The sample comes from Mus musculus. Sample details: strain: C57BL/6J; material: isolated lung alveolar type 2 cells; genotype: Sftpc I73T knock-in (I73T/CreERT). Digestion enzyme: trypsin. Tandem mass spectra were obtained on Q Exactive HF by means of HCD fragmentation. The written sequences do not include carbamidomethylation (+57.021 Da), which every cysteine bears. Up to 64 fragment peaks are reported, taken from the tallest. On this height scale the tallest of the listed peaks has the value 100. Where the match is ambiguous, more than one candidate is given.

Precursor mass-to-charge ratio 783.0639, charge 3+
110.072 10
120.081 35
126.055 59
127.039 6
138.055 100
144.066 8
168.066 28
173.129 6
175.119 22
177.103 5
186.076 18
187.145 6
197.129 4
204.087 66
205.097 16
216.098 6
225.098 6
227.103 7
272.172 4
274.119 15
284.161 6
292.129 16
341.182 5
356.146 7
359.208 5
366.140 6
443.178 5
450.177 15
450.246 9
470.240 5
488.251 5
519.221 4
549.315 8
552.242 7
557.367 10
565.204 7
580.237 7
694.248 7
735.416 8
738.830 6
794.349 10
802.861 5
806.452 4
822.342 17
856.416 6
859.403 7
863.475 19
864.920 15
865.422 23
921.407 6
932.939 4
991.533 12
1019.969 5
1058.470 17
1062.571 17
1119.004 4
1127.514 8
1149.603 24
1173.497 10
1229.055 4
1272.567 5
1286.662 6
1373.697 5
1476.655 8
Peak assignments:
m/z 175.119: y1 +R
m/z 450.246: y3 +FQ
m/z 549.315: y4 +V
m/z 735.416: y6 +SV
m/z 806.452: y7 +A
m/z 863.475: y8 +G
m/z 991.533: y9 +Q
m/z 1062.571: y10 +A
m/z 1149.603: y11 +S
m/z 1286.662: y12 +H
m/z 1373.697: y13 +S
m/z 864.920: y16++ +PEE
m/z 205.097: b2 +FG
m/z 292.129: b3 +S
m/z 359.208: y6-H2O++
m/z 274.119: b3-H2O
m/z 488.251: b5-H2O
m/z 177.103: a2
m/z 216.098: int. GAS
m/z 356.146: int. PEE
m/z 443.178: int. PEES
m/z 580.237: int. PEESH
m/z 110.072: immonium H
m/z 120.081: immonium F
m/z 865.422: y16++ isotope
Candidates:
1) FGSLTLPEESHSAQGASVVFQR: very strong
Calculated monoisotopic mass: 2346.1604 Da | Share of listed intensity explained: 37% | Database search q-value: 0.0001 | From protein: Regulator of microtubule dynamics protein 2 (Rmdn2, Q8BSE0) | Protein positions: 49-70 | Protein's organism: Mus musculus | Precursor neutral mass: 2346.170 Da | Stretches of unproven order: F1-G2, L4-L6, P7-E9, S17-V18, F20-Q21